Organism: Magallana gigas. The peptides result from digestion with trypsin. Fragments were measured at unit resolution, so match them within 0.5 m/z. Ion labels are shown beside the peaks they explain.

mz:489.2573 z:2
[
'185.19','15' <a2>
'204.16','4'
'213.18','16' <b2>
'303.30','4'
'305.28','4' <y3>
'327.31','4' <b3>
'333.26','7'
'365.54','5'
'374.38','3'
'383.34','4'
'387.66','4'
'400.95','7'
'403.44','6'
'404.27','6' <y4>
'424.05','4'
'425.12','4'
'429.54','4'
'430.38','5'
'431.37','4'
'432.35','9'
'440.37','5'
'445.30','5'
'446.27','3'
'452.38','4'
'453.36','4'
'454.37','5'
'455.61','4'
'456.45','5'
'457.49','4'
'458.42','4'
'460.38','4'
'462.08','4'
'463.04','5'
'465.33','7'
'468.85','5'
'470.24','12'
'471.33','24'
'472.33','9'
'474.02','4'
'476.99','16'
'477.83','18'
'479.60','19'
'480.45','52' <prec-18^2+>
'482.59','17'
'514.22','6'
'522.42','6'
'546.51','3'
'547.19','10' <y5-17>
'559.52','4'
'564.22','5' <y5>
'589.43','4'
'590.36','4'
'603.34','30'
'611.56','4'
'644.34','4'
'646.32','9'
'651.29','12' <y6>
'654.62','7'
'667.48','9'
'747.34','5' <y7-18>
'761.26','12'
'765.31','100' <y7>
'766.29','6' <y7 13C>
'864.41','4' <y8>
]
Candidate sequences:
- IVNSC[Carbamidomethyl]VGTK 99%
Modified residues: carbamidomethylation on C5
Calculated monoisotopic mass: 976.5012 Da
Mass error: -1.1 ppm
Share of listed intensity explained: 40%
Cleavages seen: 6 of 8
Observed mass: 976.500 Da